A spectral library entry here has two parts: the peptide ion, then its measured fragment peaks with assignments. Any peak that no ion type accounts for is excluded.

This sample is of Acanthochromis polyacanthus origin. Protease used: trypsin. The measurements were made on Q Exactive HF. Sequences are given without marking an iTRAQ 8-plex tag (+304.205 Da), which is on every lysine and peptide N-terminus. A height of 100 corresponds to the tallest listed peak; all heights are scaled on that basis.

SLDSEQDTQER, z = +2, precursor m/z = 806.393
'175.119','100' y1|'533.267','76' y4|'992.422','48' y8|'620.354','36' b3|'392.241','26' b1
'1079.513','26' b7|'1107.457','16' y9|'776.343','14' y6|'305.210','9' whole tag|'1220.541','8' y10
'112.087','6' immonium R-NH3|'304.161','6' y2|'505.322','6' b2|'158.093','6' y1-NH3
Probability correct: 0.99

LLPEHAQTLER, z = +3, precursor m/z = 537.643
'110.071','100' immonium H|'418.293','52' b1|'531.378','36' b2|'175.119','35' y1|'717.387','31' y6
'646.353','17' y5|'757.472','16' b4|'854.445','11' y7|'518.294','10' y4|'1080.540','8' y9
'102.055','8' immonium E|'101.071','6' immonium Q|'503.383','5' a2|'983.481','5' y8|'112.087','3' immonium R-NH3
'629.331','3' y5-NH3
Probability correct: 0.99